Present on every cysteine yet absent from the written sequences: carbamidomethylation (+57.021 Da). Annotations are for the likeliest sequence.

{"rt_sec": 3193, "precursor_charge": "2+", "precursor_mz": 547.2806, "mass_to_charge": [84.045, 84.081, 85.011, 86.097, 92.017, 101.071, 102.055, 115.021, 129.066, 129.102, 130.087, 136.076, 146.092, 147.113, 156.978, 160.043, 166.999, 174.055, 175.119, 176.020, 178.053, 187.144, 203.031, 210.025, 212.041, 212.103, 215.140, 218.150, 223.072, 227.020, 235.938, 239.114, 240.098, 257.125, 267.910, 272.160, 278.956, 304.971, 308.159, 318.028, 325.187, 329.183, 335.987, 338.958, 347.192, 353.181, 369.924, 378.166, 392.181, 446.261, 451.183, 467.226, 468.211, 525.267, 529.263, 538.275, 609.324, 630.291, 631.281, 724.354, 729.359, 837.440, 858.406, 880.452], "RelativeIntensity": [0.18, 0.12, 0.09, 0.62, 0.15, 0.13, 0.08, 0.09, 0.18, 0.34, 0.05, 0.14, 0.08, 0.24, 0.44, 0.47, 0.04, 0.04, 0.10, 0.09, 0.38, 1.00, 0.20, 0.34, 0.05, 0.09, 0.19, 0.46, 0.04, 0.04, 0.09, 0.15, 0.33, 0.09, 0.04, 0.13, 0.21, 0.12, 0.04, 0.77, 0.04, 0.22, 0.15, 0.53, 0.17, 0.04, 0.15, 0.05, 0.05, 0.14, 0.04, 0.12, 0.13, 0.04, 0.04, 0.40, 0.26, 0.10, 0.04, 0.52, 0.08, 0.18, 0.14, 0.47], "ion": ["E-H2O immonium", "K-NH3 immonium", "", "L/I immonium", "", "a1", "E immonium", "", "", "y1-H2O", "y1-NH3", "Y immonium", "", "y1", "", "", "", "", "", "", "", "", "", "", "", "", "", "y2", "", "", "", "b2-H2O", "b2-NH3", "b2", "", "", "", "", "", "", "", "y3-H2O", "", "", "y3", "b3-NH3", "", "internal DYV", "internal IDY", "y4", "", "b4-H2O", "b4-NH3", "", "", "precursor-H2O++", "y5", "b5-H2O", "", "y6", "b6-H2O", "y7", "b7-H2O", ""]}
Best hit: QQIDYVEAK
Match confidence: 99%
Modified residues: none; Chemical formula: C48H76N12O17; Mass error: +1.4 ppm; Share of listed intensity explained: 44%; Bonds covered: 7 of 8; Protein: Enoyl-[acyl-carrier-protein] reductase [NADH] (fabV, Q9HZP8); Stretches of unproven order: none

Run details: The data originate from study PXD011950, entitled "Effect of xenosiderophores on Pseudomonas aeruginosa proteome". Organism of origin: Pseudomonas aeruginosa PAO1. The sample: strain: PAO1; material: cell lysate; medium: iron-starvation medium. Proteins were digested with trypsin. MS instrument: Q Exactive.